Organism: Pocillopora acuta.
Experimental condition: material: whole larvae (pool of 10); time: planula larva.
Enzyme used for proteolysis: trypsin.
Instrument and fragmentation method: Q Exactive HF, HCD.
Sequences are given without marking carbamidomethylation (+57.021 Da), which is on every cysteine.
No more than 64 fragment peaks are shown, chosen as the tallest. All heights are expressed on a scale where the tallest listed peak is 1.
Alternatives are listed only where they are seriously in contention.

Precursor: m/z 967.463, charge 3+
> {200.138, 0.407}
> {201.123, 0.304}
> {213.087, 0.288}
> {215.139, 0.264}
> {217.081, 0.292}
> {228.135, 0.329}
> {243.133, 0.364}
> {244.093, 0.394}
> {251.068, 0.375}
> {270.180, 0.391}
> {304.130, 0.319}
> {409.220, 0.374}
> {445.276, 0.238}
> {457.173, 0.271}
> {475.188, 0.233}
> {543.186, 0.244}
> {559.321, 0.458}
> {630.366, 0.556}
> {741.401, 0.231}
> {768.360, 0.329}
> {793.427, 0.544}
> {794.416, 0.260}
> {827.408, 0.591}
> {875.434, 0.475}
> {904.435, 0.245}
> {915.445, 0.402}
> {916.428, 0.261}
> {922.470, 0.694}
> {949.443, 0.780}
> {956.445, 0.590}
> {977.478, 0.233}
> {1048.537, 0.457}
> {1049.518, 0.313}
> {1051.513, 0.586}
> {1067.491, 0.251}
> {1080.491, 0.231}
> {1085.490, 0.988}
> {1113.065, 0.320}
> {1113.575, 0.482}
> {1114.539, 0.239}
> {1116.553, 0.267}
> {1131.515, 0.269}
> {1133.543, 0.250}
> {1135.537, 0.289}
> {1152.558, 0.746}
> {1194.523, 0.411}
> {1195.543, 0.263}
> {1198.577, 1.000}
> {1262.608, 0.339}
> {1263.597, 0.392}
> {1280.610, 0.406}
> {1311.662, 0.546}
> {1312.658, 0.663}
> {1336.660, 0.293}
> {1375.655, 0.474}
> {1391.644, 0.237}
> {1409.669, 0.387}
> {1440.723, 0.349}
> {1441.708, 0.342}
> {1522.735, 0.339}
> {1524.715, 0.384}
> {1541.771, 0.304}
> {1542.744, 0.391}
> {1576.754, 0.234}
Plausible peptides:
* GVLACLDGYMNIALEQTEEYANGQLK, confident
Mods: only the fixed ones; Calculated monoisotopic mass: 2899.3732 Da; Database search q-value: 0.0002; Observed mass: 2899.367 Da; Residues the ladder does not order: G1-L3, A4-Y9, I12-A13, G23-K26
Annotated peaks: b3 = 270.18 | y4 = 445.28 | y5 = 559.32 | y6 = 630.37 | b8-H2O = 768.36 | y7 = 793.43 | y8-H2O = 904.44 | y8 = 922.47 | b9 = 949.44 | y9 = 1051.51 | b10 = 1080.49 | y10-NH3 = 1135.54 | y10 = 1152.56 | b11 = 1194.52 | y11-H2O = 1262.61 | y11-NH3 = 1263.60 | y11 = 1280.61 | y12-H2O = 1391.64 | y12 = 1409.67 | y13 = 1522.74 | y14-NH3 = 1576.75
Likely also present: QDFTELLEEGFVDSFR [z=2] - b2 = 244.09 | y3 = 409.22 | y7 = 827.41 | y8 = 956.45 | y9 = 1085.49 | y10 = 1198.58 | y11 = 1311.66